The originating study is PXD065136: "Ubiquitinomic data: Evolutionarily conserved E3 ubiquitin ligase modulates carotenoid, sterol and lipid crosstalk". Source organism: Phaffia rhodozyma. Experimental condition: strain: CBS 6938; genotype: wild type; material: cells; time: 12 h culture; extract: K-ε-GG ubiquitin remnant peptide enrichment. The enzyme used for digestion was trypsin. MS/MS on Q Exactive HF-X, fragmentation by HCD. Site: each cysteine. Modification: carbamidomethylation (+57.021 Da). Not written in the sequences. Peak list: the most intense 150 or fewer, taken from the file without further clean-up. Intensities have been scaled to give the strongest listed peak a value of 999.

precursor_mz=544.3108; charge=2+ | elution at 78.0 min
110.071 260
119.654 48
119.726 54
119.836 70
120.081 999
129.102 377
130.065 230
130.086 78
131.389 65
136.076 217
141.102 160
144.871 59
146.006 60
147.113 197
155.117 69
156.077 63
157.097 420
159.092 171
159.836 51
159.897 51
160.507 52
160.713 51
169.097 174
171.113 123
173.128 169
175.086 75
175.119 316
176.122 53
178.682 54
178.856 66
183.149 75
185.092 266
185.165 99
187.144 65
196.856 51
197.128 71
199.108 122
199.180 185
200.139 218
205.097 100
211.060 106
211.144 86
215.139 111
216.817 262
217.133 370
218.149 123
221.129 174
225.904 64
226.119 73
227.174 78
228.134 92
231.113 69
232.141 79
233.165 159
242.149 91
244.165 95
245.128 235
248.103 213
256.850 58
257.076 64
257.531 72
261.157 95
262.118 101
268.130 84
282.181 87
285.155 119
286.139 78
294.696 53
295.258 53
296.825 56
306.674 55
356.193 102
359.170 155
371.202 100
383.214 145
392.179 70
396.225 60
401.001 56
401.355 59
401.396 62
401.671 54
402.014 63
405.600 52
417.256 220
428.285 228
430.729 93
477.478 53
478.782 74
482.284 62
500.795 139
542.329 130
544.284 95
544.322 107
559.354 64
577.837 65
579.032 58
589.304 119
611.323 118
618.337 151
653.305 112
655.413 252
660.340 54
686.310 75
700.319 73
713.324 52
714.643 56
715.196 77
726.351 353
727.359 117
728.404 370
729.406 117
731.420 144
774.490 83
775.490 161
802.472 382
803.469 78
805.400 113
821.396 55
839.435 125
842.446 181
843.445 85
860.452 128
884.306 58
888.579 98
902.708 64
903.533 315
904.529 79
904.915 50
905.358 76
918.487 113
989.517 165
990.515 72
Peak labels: 147.113 (y1 +K); 218.149 (y2 +A); 428.285 (y4 +PL); 542.329 (y5 +N); 655.413 (y6 +L); 903.533 (y8 +TF); 500.795 (y9^2+ +P); 185.092 (b2 +SP); 286.139 (b3 +T); 660.340 (b6 +FLN); 129.102 (y1-H2O); 130.086 (y1-NH3); 200.139 (y2-H2O); 268.130 (b3-H2O); 157.097 (a2); 282.181 (internal PLA); 396.225 (internal NPLA); 120.081 (immonium F); 904.529 (y8 M+1)
Likeliest peptide: SPTFLNPLAK
Estimated probability: 99%
Not ruled out: none close
Mods: none; Explained intensity: 25%; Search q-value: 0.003; Peptide ends: one end was not made by the enzyme; Residues the ladder does not order: P7-L8